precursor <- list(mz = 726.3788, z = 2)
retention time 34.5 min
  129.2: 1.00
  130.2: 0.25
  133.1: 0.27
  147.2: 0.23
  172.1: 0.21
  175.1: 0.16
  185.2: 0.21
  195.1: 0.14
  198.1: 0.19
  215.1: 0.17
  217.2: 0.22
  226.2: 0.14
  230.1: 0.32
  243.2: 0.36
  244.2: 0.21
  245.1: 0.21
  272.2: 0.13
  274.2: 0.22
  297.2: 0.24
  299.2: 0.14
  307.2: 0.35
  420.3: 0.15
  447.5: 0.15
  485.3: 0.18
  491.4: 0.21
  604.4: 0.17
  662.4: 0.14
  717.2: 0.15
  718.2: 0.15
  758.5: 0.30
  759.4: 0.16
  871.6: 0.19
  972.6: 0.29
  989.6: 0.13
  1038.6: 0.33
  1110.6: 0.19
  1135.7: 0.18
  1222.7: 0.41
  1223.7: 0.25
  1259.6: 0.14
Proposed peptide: TQSYTISSVGGPVR [very strong, 99%]
PTMs: none; Monoisotopic mass: 1450.7416 Da; Precursor mass error: +1.0 ppm; Matched intensity: 32%; Bonds covered: 8 of 13; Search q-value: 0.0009; Stretches of unproven order: T1-Q2, S7-V9, G10-P12
Peak labels: 175.1 -> y1; 274.2 -> y2; 485.3 -> y5; 758.5 -> y8; 871.6 -> y9; 972.6 -> y10; 1135.7 -> y11; 1222.7 -> y12; 230.1 -> b2; 299.2 -> b3-H2O; 1259.6 -> b13-H2O; 759.4 -> y8 iso1; 1223.7 -> y12 iso1

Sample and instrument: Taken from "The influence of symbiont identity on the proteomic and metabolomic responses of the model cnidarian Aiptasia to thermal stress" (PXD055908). Taxon: Exaiptasia diaphana. The sample: material: host tissue fraction (symbionts removed). For digestion, trypsin was used. MS/MS on Orbitrap Fusion Lumos, fragmentation by HCD. Low-resolution MS/MS; allow 0.5 m/z on fragment masses.